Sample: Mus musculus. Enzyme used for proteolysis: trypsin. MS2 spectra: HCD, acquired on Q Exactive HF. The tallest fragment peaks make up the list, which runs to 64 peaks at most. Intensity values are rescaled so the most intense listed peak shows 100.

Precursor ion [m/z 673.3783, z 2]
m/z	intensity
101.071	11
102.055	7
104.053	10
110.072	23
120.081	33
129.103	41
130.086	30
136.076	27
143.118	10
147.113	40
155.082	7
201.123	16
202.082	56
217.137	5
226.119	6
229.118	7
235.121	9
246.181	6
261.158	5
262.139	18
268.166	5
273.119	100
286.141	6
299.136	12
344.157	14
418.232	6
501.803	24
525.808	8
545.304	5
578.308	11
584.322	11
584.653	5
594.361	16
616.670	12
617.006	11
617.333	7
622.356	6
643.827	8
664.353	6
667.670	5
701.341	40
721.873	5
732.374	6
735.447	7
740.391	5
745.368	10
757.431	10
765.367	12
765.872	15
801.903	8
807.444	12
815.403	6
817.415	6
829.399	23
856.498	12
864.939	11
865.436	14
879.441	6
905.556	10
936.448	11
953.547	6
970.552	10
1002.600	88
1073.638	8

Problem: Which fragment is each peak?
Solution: 129.103 y1-H2O, 130.086 y1-NH3, 136.076 immonium Y, 147.113 y1, 155.082 internal PG, 202.082 b2, 226.119 internal APG, 246.181 y2, 268.166 internal PGL, 273.119 b3, 344.157 b4, 501.803 y9(2+), 594.361 internal PGLLNV, 622.356 y5, 735.447 y6, 1002.600 y9, 1073.638 y10

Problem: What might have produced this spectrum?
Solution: SNAAPGLLNVYVK [99%]

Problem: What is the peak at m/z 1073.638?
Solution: The ion at m/z 1073.638 is y10, corresponding to the last 10 residues (APGLLNVYVK), charge 1+.

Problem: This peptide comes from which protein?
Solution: Receptor-type tyrosine-protein phosphatase mu (Ptprm, P28828), residues 107 to 119.

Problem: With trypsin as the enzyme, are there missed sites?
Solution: None.